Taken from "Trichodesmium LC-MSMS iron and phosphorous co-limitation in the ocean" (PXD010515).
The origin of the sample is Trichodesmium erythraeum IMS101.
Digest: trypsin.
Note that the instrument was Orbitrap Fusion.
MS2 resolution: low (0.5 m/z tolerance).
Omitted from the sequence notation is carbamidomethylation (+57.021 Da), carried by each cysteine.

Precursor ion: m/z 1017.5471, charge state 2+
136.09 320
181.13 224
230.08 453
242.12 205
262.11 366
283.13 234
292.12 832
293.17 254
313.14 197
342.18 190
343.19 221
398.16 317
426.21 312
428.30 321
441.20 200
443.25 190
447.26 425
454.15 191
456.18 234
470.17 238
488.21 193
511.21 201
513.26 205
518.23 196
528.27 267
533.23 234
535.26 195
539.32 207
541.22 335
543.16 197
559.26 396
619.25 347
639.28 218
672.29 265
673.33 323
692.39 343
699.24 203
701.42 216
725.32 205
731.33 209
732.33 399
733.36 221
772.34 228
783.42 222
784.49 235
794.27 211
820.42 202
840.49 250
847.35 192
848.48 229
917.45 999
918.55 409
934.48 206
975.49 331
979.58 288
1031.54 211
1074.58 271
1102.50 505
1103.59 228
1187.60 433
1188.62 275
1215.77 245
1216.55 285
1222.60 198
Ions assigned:
292.12,b2
1187.60,y12
447.26,y5
732.33,y8
619.25,y7
975.49,y10
1188.62,y12 13C
1074.58,y11
533.23,b4
343.19,y4-NH3
733.36,y8 13C
1031.54,a9
731.33,b6-NH3
518.23,y6
488.21,y10^2
847.35,b7 or y9
342.18,y4-H2O
Call: YQIQTNVIVQDLTASAAAK (confidence 0.99)
Modified residues: none; Chemical formula: C89H148N24O30; Calculated monoisotopic mass: 2033.0793 Da; Share of listed intensity explained: 29%; Cleavages seen: 9 of 18; Organism: Trichodesmium erythraeum; Order not fixed by the main ion series: Y1-Q2, I3-Q4, T5-V7, Q10-D11, S15-K19